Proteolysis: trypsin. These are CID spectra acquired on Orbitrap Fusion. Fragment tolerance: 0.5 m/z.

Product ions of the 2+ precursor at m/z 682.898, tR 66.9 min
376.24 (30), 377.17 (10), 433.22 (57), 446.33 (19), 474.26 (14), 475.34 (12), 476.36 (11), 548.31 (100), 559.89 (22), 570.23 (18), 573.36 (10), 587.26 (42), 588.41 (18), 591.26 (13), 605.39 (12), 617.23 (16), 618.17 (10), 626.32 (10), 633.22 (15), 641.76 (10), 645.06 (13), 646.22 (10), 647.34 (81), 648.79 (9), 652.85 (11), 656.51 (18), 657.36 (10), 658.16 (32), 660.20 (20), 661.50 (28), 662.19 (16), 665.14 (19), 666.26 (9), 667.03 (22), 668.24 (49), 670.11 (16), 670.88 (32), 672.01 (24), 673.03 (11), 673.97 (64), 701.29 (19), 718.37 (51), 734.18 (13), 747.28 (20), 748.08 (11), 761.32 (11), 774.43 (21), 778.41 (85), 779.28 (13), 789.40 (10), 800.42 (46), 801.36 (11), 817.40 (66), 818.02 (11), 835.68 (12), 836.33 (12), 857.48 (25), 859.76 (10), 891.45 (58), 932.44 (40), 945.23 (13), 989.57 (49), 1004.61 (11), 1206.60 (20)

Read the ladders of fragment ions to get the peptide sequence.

Precursor m/z 682.898, charge 2+, neutral mass 1363.781 Da.

y-ion series, C-terminus onward, starting at 19.018 (water plus a proton):
y1 376.24: +357.22 = K(+229.16)
y2 433.22: +56.98 = G
y3 548.31: +115.09 = D
y4 647.34: +99.03 = V
y5 778.41: +131.07 = M
y6 891.45: +113.04 = L/I
y7 1004.61: +113.16 = L/I
From the final y ion to the full peptide (MH+): 360.18 = a gap of unknown composition

b series, N-terminal end first, starting from the mass of a proton (1.007):
b(n) 474.26: +473.25 = a gap of unknown composition
b(n) 587.26: +113.00 = L/I
b(n) 718.37: +131.11 = M
b(n) 817.40: +99.03 = V
b(n) 932.44: +115.04 = D
b(n) 989.57: +57.13 = G
Difference between MH+ less water and the last b ion: 357.21 = K(+229.16)

Sequence with mass gaps: <gap 360.18>LLMVDGK(+229.16). Read L as L or I.

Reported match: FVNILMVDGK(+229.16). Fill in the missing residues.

FVN accounts for the 360.18 gap (calc. 360.180).
Its calculated mass is 1363.774 Da, and the precursor gives 1363.781.

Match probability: 99%
Peak identities: 376.24 -> y1 | 377.17 -> y1 isotope | 433.22 -> y2 | 446.33 -> y6++ or a4 | 474.26 -> b4 | 548.31 -> y3 | 559.89 -> y8++ | 570.23 -> b5-NH3 | 587.26 -> b5 | 588.41 -> b5 isotope | 647.34 -> y4 | 673.97 -> prec-H2O++ | 701.29 -> b6-NH3 | 718.37 -> b6 | 761.32 -> y5-NH3 | 778.41 -> y5 | 779.28 -> y5 isotope | 789.40 -> a7 | 800.42 -> b7-NH3 | 801.36 -> b7-NH3 isotope | 817.40 -> b7 | 891.45 -> y6 | 932.44 -> b8 | 989.57 -> b9 | 1004.61 -> y7